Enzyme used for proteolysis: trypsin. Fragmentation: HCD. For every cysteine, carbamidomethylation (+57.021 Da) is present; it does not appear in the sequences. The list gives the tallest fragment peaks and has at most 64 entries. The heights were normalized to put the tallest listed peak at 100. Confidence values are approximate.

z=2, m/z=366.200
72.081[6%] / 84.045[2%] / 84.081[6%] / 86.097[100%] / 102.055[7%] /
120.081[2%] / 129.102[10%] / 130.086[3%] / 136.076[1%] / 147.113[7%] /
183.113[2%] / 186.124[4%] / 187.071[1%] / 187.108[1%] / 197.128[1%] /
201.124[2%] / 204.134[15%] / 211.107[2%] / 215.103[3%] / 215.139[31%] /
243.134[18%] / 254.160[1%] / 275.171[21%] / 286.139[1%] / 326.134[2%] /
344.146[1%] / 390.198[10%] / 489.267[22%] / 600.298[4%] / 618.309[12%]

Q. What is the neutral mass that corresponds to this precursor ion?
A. 730.385 Da; that is (m/z − 1.00728) times 2.

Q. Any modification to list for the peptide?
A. No.

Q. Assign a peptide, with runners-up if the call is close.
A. LEVDAGK
P(correct): 0.99

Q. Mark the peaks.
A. {"72.081": "imm. V", "84.045": "imm. E-H2O", "84.081": "imm. K-NH3", "86.097": "imm. L/I", "102.055": "imm. E", "129.102": "y1-H2O", "130.086": "y1-NH3", "147.113": "y1", "186.124": "y2-H2O", "187.071": "DA internal", "187.108": "y2-NH3", "204.134": "y2", "215.103": "VD internal", "215.139": "a2", "243.134": "b2", "275.171": "y3", "286.139": "VDA internal", "326.134": "EVD-H2O internal", "344.146": "EVD internal", "390.198": "y4", "489.267": "y5", "600.298": "y6-H2O", "618.309": "y6"}

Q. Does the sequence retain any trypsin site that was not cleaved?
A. Missed sites: 0.